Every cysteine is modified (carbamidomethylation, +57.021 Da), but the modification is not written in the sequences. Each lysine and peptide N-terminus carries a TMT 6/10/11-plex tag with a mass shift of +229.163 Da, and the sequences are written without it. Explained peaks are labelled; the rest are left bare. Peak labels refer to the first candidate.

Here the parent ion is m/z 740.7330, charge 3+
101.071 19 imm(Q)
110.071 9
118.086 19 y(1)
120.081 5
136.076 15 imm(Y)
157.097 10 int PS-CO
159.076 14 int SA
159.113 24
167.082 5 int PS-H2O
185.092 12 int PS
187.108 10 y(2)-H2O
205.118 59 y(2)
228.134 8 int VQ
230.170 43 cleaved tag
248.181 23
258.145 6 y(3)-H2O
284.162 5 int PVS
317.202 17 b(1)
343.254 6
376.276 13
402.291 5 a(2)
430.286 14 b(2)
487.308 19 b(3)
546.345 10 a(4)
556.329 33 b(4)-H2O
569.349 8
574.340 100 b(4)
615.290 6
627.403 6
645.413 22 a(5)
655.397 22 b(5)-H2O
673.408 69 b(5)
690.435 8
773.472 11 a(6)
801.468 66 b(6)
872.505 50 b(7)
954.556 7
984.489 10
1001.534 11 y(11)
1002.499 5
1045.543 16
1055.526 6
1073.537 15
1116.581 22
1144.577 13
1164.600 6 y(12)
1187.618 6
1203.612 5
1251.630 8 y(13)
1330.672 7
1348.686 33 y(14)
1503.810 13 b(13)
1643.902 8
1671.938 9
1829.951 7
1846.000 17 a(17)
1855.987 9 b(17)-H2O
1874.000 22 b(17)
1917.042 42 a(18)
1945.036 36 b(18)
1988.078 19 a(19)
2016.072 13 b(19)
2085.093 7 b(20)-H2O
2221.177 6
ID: SLGSVQAPSYGARPVSSAASV, probability 0.99
PTMs: only the fixed ones
Intensity explained: 78%
Species: Homo sapiens
Precursor neutral mass: 2219.177 Da
Peptide ends: one end was not made by the enzyme

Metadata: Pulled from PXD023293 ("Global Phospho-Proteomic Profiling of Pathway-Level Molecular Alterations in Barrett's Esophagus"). Biological source: Homo sapiens. Experimental condition: material: esophageal biopsy; multiplexed: Barrett's esophagus, paired adjacent normal and non-Barrett's control biopsies. Protease: trypsin. Acquired on Q Exactive HF-X. Fragments with a clear isotope pattern were recalculated as singly charged ions.